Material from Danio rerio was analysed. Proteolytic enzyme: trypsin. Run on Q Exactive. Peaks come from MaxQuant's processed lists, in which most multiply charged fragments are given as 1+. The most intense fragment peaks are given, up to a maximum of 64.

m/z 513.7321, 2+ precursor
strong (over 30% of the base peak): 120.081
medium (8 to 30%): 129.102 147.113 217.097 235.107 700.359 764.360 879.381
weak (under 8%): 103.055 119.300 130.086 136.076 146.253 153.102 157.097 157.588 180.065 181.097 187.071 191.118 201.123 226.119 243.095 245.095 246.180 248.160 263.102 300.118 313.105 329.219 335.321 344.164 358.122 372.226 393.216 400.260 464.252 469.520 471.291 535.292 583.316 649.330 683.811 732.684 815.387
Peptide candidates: {"FDDNAAM(+15.99)VK": 0.99}
Modified residues: oxidation on M7
Chemical formula: C43H67N11O16S
Mass error: +0.8 ppm
Intensity explained: 78%
Backbone bonds with an ion: 8 of 8
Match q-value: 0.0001
Precursor neutral mass: 1025.450 Da
Order not shown by the fragments: none
Fragment assignments: 120.081 (immonium F) | 129.102 (y1-H2O) | 130.086 (y1-NH3) | 147.113 (y1) | 235.107 (a2) | 245.095 (b2-H2O) | 246.180 (y2) | 263.102 (b2) | 329.219 (y3-CH4SO) | 393.216 (y3) | 464.252 (y4) | 471.291 (y5-CH4SO) | 535.292 (y5) | 649.330 (y6) | 700.359 (y7-CH4SO) | 764.360 (y7) | 815.387 (y8-CH4SO) | 879.381 (y8)